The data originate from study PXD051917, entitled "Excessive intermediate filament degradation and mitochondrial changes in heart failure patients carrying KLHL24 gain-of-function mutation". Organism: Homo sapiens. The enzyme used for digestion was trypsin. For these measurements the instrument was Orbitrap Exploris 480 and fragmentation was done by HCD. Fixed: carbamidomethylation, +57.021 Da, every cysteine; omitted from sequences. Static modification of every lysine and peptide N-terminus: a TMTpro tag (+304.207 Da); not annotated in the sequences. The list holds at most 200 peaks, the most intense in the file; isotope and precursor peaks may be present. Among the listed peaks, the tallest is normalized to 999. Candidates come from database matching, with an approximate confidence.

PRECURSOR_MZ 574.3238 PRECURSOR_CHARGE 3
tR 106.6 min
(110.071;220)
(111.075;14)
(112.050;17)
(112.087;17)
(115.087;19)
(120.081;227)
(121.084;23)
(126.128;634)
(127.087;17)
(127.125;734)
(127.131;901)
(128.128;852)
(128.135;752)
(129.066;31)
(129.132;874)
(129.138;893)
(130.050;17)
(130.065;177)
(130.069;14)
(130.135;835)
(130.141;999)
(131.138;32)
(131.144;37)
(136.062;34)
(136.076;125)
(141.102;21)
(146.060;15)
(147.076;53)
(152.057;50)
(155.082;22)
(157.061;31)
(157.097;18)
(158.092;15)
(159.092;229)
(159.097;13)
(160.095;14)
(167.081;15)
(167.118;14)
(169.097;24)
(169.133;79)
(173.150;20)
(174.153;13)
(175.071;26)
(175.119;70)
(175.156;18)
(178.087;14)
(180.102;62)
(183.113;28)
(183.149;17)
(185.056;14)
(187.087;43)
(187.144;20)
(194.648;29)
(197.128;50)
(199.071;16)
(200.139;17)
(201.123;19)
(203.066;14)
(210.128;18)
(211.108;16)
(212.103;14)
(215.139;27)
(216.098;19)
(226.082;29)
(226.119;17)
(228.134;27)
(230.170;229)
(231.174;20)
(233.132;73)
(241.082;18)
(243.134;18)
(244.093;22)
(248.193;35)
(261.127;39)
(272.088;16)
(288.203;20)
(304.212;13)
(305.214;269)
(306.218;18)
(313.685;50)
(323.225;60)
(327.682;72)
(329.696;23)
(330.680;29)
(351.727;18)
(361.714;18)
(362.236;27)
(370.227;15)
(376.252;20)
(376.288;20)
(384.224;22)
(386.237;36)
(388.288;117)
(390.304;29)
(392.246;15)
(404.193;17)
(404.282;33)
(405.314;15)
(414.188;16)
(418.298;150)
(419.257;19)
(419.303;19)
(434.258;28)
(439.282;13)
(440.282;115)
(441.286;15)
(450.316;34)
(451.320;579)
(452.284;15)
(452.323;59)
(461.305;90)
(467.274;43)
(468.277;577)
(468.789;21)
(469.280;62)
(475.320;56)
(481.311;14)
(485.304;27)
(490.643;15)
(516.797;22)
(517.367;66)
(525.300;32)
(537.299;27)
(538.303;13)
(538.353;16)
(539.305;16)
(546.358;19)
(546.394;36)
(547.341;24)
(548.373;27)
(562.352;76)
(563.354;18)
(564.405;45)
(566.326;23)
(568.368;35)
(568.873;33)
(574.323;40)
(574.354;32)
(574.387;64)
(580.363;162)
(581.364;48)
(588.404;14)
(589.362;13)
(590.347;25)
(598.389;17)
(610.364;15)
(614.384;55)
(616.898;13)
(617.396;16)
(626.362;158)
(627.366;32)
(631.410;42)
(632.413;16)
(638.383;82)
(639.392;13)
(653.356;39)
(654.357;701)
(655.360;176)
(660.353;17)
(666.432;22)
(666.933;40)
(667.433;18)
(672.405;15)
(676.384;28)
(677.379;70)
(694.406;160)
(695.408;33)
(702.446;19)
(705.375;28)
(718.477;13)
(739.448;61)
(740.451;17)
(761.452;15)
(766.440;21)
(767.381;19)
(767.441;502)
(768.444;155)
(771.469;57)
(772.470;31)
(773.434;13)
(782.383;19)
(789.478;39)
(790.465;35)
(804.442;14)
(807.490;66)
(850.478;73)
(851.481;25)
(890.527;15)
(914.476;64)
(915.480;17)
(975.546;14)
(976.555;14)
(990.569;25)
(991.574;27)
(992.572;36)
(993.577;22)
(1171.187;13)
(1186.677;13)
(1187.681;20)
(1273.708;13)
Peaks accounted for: y1+ +K = 451.320, y2+ +E = 580.363, y3+ +N = 694.406, y4+ +L = 807.490, b1+ +Y = 468.277, b2+ +W = 654.357, b3+ +L = 767.441, b4+ +M(+15.99) = 914.476, y2-H2O+ = 562.352, y3-NH3+ = 677.379, y4-H2O+ = 789.478, y4-NH3+ = 790.465, y5-CH4SO+ = 890.527, y6-H2O++ = 525.300, b4-CH4SO+ = 850.478, a1+ = 440.282, a2+ = 626.362, a3+ = 739.448, precursor+++ = 574.323, int(LN-CO) = 200.139, int(NE-CO) = 216.098, int(NE-H2O) = 226.082, int(LN) = 228.134, int(LM(+15.99)-CO) = 233.132, int(NE) = 244.093, int(LM(+15.99)) = 261.127, imm(Y) = 136.076, imm(W) = 159.092, whole tag = 305.214, tag reporter = 126.128, tag reporter = 127.125, tag reporter = 127.131, tag reporter = 128.128, tag reporter = 128.135, tag reporter = 129.132, tag reporter = 129.138, tag reporter = 130.135, tag reporter = 130.141, tag reporter = 131.138, tag reporter = 131.144, imm(W) M+1 = 160.095, whole tag M+1 = 306.218, a1+ M+1 = 441.286, y1+ M+1 = 452.323, b1+ M+1 = 469.280, y2-H2O+ M+1 = 563.354, y2+ M+1 = 581.364, a2+ M+1 = 627.366, b2+ M+1 = 655.360, y3+ M+1 = 695.408, a3+ M+1 = 740.451, b3+ M+1 = 768.444, b4-CH4SO+ M+1 = 851.481, b4+ M+1 = 915.480
Sequence: YWLM(+15.99)LNEK
P(correct): 99%
Mods: oxidation on M4
Chemical formula: C68[13C]14H127N13[15N]4O20S
Theoretical neutral mass: 1719.9515 Da
Mass error: -1.1 ppm
Matched intensity: 73%
Cleavages seen: 7 of 7
Precursor neutral mass: 1719.950 Da